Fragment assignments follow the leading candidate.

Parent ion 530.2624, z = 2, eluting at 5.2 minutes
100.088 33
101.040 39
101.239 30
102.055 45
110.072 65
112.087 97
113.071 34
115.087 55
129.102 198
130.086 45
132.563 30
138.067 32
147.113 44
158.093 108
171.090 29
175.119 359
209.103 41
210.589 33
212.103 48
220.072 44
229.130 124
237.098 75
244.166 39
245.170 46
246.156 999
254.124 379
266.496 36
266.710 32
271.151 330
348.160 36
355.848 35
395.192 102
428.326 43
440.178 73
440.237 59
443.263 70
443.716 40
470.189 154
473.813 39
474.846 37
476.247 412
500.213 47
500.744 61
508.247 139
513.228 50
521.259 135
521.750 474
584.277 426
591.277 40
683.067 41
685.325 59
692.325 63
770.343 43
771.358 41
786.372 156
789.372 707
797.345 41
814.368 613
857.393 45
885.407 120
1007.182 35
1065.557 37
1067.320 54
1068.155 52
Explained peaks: 102.055 is imm E | 112.087 is imm R-NH3 | 158.093 is y1-NH3 | 175.119 is y1 | 229.130 is y2-NH3 | 246.156 is y2 | 254.124 is b2-NH3 | 271.151 is b2 | 395.192 is y7 2+ | 476.247 is y4 | 521.259 is parent-H2O 2+ | 521.750 is parent-NH3 2+ | 584.277 is b5 | 591.277 is y5 | 685.325 is b6 | 692.325 is y6 | 771.358 is y7-H2O | 786.372 is a7 | 789.372 is y7 | 797.345 is b7-NH3 | 814.368 is b7 | 885.407 is b8
Putative peptide: NRPTDTEAR
Confidence in the match: 99%
Modified residues: none | Chemical formula: C41H70N16O17 | Calculated mass: 1058.5105 Da | Error: -0.2 ppm | Share of listed intensity explained: 72% | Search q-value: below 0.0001 | Species: Marchantia polymorpha | Stretches of unproven order: N1-R2

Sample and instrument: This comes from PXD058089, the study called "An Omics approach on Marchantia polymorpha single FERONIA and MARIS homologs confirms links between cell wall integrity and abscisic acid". Derived from Marchantia polymorpha. Recorded for this sample: run type: fraction series; material: thallus with rhizoids; pooled conditions: Tak-1, Tak-2, Mpfer-1, Mpmri-1; extract: strong cation exchange fractionation; fraction: SCX fraction 8. Peptides were produced with trypsin as the protease. Instrument used: Q Exactive Plus. Fragmentation used: HCD.